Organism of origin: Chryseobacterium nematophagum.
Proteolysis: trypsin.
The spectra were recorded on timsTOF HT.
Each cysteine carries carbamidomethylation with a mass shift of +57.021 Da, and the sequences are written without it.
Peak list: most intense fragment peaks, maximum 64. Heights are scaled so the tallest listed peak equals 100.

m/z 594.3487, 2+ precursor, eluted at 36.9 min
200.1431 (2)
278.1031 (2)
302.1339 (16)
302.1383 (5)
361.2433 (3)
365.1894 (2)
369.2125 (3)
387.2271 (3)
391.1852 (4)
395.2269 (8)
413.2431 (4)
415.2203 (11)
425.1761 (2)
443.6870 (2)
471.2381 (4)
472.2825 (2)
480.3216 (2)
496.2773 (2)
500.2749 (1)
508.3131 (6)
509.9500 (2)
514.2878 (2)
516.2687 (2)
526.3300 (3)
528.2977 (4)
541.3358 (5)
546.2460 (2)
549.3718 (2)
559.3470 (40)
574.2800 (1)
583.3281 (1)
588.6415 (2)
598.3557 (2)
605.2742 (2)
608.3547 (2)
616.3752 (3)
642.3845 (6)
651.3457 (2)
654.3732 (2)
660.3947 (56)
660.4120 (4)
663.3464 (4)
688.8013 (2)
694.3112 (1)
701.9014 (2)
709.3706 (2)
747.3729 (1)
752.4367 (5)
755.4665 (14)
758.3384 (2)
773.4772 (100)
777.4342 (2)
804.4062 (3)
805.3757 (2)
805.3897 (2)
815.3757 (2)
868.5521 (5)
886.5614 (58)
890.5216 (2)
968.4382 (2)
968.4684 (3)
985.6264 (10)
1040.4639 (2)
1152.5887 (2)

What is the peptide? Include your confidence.
SDVIITPTITK
Est. probability: 0.99
Also possible: -

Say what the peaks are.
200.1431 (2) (?)
278.1031 (2) (?)
302.1339 (16) (b3)
302.1383 (5) (?)
361.2433 (3) (y3)
365.1894 (2) (?)
369.2125 (3) (?)
387.2271 (3) (a4)
391.1852 (4) (?)
395.2269 (8) (?)
413.2431 (4) (internal ITPT)
415.2203 (11) (b4)
425.1761 (2) (?)
443.6870 (2) (?)
471.2381 (4) (?)
472.2825 (2) (?)
480.3216 (2) (?)
496.2773 (2) (?)
500.2749 (1) (?)
508.3131 (6) (?)
509.9500 (2) (?)
514.2878 (2) (?)
516.2687 (2) (?)
526.3300 (3) (?)
528.2977 (4) (b5)
541.3358 (5) (y5-H2O)
546.2460 (2) (?)
549.3718 (2) (?)
559.3470 (40) (y5)
574.2800 (1) (?)
583.3281 (1) (?)
588.6415 (2) (?)
598.3557 (2) (?)
605.2742 (2) (?)
608.3547 (2) (?)
616.3752 (3) (?)
642.3845 (6) (y6-H2O)
651.3457 (2) (?)
654.3732 (2) (?)
660.3947 (56) (y6)
660.4120 (4) (?)
663.3464 (4) (?)
688.8013 (2) (?)
694.3112 (1) (?)
701.9014 (2) (?)
709.3706 (2) (?)
747.3729 (1) (?)
752.4367 (5) (?)
755.4665 (14) (y7-H2O)
758.3384 (2) (?)
773.4772 (100) (y7)
777.4342 (2) (?)
804.4062 (3) (?)
805.3757 (2) (?)
805.3897 (2) (?)
815.3757 (2) (?)
868.5521 (5) (y8-H2O)
886.5614 (58) (y8)
890.5216 (2) (?)
968.4382 (2) (?)
968.4684 (3) (?)
985.6264 (10) (y9)
1040.4639 (2) (?)
1152.5887 (2) (?)

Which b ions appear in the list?
b3, b4 and b5.

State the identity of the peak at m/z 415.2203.
Peak at m/z 415.2203, assigned b4: the first 4 residues (SDVI), charge 1+.

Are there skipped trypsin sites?
Missed sites: 0.